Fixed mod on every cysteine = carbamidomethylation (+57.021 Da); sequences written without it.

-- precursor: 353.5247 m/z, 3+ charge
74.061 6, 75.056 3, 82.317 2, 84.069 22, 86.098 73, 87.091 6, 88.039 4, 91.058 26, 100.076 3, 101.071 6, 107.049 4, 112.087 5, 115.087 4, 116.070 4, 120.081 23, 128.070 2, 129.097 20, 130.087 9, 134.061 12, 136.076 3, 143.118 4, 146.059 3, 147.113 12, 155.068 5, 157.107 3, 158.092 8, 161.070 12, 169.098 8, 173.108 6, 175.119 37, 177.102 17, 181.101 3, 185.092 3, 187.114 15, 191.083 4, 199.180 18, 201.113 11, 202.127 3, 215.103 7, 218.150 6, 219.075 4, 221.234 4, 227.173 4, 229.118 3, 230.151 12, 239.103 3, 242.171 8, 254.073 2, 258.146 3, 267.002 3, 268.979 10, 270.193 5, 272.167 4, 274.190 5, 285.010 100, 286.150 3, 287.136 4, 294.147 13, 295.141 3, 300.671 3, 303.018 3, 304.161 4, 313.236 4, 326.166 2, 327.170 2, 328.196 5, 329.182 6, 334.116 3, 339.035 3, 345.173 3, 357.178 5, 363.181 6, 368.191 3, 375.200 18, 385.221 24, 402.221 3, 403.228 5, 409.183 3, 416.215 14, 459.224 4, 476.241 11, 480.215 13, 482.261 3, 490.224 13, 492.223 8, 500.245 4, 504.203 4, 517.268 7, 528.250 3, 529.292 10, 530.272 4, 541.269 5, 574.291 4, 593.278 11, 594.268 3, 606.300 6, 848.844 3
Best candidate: RIDPTTAER (confident, 99%)
Modifications: none
Share of listed intensity explained: 25%
Cleavages seen: 6 of 8
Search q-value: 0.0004
Protein's organism: Streptococcus pneumoniae
Precursor neutral mass: 1057.552 Da
Peak assignments:
y1 175.119
y2 304.161
y3 375.200
y4 476.241
b2 270.193
b3 385.221
y1-H2O 157.107
y1-NH3 158.092
y2-H2O 286.150
y2-NH3 287.136
y4-NH3 459.224
b3-NH3 368.191
immonium T 74.061
immonium L/I 86.098
immonium D 88.039
immonium R-NH3 112.087

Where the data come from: The study's record names Streptococcus pneumoniae TIGR4 and Streptococcus pneumoniae D39. Digestion: trypsin. The instrument used was Q Exactive HF.